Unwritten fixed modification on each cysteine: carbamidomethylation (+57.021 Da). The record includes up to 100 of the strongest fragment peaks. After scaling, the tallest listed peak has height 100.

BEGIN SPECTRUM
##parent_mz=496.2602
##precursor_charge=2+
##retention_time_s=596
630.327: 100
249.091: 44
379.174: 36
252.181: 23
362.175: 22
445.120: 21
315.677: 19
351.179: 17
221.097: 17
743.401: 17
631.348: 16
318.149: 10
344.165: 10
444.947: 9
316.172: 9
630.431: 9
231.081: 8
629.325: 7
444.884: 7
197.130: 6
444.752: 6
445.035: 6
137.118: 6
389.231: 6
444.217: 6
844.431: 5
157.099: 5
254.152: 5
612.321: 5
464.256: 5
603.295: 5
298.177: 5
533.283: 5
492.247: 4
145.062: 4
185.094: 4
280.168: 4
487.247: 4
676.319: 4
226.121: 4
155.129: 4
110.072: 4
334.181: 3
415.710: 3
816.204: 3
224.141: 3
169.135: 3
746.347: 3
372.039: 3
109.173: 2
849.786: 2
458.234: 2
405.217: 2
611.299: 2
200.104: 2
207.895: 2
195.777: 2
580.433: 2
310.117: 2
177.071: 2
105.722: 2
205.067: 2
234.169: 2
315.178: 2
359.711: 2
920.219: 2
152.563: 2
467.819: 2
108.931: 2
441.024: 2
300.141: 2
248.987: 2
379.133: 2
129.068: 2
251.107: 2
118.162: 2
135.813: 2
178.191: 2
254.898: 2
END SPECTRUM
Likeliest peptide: M[+15.9949]TLPSGHPK[+8.0142] (99%)
Modifications: oxidation on M1 and a heavy SILAC label on K9
Monoisotopic mass: 990.5048 Da
Intensity explained: 60%
Bonds covered: 6 of 8
Species: Escherichia coli
Observed mass: 990.506 Da
What each peak is: 110.072 is immonium H, 137.118 is y1-18, 145.062 is int(SG), 155.129 is y1, 185.094 is b2-64, 221.097 is a2, 231.081 is b2-18, 234.169 is y2-18, 249.091 is b2, 252.181 is y2, 298.177 is b3-64, 315.677 is y6(2+), 334.181 is a3, 344.165 is b3-18, 362.175 is b3, 379.174 is int(PSGH), 389.231 is y3, 464.256 is p-64(2+), 487.247 is p-18(2+), 533.283 is y5, 603.295 is b6, 612.321 is y6-18, 630.327 is y6, 743.401 is y7

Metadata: The sample was obtained from Escherichia coli. Protease for the digest: trypsin. Fragment spectra were generated by HCD and measured on LTQ Orbitrap Elite.